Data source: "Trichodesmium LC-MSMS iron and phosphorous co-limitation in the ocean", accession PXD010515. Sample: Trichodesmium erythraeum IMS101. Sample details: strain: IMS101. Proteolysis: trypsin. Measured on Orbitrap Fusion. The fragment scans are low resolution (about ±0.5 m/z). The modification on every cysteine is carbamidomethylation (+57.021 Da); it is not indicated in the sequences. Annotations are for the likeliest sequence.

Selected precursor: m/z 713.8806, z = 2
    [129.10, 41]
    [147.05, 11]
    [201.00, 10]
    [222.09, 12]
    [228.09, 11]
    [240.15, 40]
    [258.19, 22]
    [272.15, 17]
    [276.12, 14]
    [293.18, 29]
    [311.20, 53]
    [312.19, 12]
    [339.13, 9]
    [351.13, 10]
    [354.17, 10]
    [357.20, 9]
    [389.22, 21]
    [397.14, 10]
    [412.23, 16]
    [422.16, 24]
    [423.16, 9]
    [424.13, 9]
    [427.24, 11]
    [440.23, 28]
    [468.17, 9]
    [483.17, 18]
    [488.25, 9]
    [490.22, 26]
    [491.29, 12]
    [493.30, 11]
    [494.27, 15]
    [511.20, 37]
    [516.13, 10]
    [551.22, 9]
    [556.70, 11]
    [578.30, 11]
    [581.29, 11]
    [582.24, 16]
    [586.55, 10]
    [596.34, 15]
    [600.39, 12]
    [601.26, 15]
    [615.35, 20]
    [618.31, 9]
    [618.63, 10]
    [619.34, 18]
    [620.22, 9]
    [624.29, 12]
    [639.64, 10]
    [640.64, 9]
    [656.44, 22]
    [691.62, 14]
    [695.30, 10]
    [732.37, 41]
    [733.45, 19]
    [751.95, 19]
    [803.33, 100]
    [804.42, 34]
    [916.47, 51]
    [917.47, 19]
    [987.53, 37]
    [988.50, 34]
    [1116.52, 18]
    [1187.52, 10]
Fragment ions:
y1 +K 147.05
y2 +E 276.12
y3 +L 389.22
y4 +T 490.22
y5 +Q 618.31
y6 +N 732.37
y7 +A 803.33
y8 +I 916.47
y9 +A 987.53
y10 +E 1116.52
y11 +A 1187.52
b2 +[Gln->pyro-Glu]-QK 240.15
b3 +A 311.20
b4 +E 440.23
b5 +A 511.20
b6 +I 624.29
b7 +A 695.30
y1-H2O 129.10
y5-NH3 601.26
b2-H2O 222.09
b3-H2O 293.18
b4-H2O 422.16
b5-H2O 493.30
a4 412.23
a5 483.17
a6 596.34
b5-NH3 or y9++ 494.27
y6 iso1 733.45
y7 iso1 804.42
y8 iso1 917.47
ID: [Gln->pyro-Glu]-QKAEAIANQTLEK, probability 99%
Modifications: cyclisation to pyroglutamate on the N-terminus; Calculated monoisotopic mass: 1425.7464 Da; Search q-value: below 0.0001; Observed mass: 1425.747 Da